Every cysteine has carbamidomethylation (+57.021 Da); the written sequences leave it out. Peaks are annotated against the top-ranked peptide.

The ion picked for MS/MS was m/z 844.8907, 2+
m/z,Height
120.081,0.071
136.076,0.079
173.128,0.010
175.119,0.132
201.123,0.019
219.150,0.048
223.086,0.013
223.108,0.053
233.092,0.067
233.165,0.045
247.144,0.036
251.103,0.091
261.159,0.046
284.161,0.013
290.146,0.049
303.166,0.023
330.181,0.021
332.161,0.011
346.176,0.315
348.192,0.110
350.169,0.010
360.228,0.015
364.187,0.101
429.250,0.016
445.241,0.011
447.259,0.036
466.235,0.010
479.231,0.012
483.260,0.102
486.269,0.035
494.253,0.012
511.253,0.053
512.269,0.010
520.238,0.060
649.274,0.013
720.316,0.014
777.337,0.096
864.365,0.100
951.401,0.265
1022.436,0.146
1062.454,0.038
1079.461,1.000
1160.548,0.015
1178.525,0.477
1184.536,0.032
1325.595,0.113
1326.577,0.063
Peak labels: y11 = 1079.461, y12 = 1178.525, b3-H2O = 346.176, y9 = 951.401, y10 = 1022.436, y1 = 175.119, y13 = 1325.595, internal SLF = 348.192, a4 = 483.260, b3 = 364.187, y8 = 864.365, y7 = 777.337, b2 = 251.103, Imm-Y = 136.076, Imm-F = 120.081, b2-H2O = 233.092, y4 = 520.238, b4 = 511.253, a2 = 223.108, y2 = 290.146, internal FV-CO = 219.150, internal LF = 261.159, internal LF-CO = 233.165, internal FV = 247.144, internal SLFV = 447.259, internal SLF-H2O = 330.181, internal SL = 201.123, internal LFV = 360.228, y6 = 720.316, y5 = 649.274, internal SL-CO = 173.128
Peptide: YSLFVGASSGAETEDR (high, 99%)
Mods: none; Formula: C72H109N19O28; Precursor error: -1.2 ppm; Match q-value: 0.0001; Species: Verticillium dahliae; Neutral mass: 1687.767 Da; Order not shown by the fragments: Y1-S2, T13-E14

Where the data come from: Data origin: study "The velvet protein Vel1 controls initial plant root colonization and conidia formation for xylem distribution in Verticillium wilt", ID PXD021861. Taxonomy: Verticillium dahliae JR2. Recorded for this sample: strain: JR2; material: mycelium; medium: potato dextrose medium; time: 72 h growth; extract: GFP-Trap affinity pull-down. For digestion, trypsin was used. The experiment used Q Exactive HF as its mass spectrometer. Fragment peaks have been charge-reduced to 1+ wherever their charge could be determined.